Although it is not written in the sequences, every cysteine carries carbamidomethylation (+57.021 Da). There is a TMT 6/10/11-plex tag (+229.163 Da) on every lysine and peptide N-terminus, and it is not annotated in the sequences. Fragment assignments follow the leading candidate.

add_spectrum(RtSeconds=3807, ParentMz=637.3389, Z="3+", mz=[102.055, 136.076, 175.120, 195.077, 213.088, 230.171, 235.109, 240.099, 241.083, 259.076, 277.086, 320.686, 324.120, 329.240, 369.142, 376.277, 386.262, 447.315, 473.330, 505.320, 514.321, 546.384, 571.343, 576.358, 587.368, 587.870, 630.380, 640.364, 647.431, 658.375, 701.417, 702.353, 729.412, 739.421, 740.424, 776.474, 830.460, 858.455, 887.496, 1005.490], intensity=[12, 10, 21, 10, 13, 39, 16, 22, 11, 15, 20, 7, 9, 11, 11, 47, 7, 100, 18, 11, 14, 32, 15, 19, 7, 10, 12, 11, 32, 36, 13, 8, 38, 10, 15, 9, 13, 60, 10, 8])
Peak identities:
  376.277 y1 +K
  447.315 y2 +A
  546.384 y3 +V
  647.431 y4 +T
  776.474 y5 +E
  329.240 b1 +V
  386.262 b2 +G
  514.321 b3 +Q
  571.343 b4 +G
  658.375 b5 +S
  729.412 b6 +A
  858.455 b7 +E
  1005.490 b8 +M[+15.9949]
  640.364 b5-H2O
  630.380 a5
  701.417 a6
  830.460 a7
  259.076 internal EM[+15.9949]-H2O
  277.086 internal EM[+15.9949]
  102.055 immonium E
  230.171 intact tag
Matches:
1) VGQGSAEM[+15.9949]Q[+0.9840]ETVAK (98%)
Modifications: oxidation on M8 and deamidation on Q9
Molecular formula: C74[13C]8H138N18[15N]2O29S
Monoisotopic mass: 1908.9868 Da
Intensity explained: 69%
Bonds covered: 13 of 13
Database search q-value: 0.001
From protein: Methyl-accepting chemotaxis sensory transducer (Dhaf_3136, B8G098)
Organism: Desulfitobacterium hafniense
Neutral mass: 1908.995 Da

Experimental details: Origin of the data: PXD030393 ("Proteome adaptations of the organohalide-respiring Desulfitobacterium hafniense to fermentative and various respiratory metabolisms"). This sample is of Desulfitobacterium hafniense DCB-2 origin. Recorded for this sample: strain: DCB-2; material: cells; extract: OFF-Gel peptide fraction; fraction: 01. Proteolytic enzyme: trypsin. Recorded with HCD fragmentation (instrument: Orbitrap Fusion Lumos).